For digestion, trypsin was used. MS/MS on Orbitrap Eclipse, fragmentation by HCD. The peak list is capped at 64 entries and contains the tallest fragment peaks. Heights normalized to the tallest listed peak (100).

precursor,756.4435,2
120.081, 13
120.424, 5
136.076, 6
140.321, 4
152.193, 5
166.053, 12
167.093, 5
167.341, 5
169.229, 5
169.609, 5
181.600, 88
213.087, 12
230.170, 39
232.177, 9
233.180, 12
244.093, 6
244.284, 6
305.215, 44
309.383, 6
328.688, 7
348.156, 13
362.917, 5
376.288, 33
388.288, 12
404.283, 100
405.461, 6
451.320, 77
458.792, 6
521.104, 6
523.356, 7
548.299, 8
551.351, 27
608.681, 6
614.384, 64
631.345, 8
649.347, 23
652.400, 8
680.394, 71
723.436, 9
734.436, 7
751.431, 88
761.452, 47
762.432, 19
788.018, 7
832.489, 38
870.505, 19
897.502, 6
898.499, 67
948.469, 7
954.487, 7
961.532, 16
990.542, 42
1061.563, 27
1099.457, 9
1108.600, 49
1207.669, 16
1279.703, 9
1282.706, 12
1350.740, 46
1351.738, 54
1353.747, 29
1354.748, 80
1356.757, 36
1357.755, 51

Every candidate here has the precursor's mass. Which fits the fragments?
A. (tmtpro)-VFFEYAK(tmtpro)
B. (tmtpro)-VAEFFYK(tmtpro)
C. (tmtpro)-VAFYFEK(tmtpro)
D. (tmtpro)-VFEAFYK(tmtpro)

D, that is, (tmtpro)-VFEAFYK(tmtpro). Series b and y, matched ions: 7 for A, 8 for B, 4 for C and 12 for D.

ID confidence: very strong
Annotated peaks:
120.081,Imm-F
136.076,Imm-Y
305.215,cleaved tag
348.156,internal FEA
376.288,a_1
404.283,b_1
451.320,y_1
523.356,a_2
551.351,b_2
614.384,y_2
652.400,a_3
680.394,b_3
723.436,a_4
751.431,b_4
761.452,y_3
832.489,y_4
870.505,a_5
898.499,b_5
961.532,y_5
1061.563,b_6
1108.600,y_6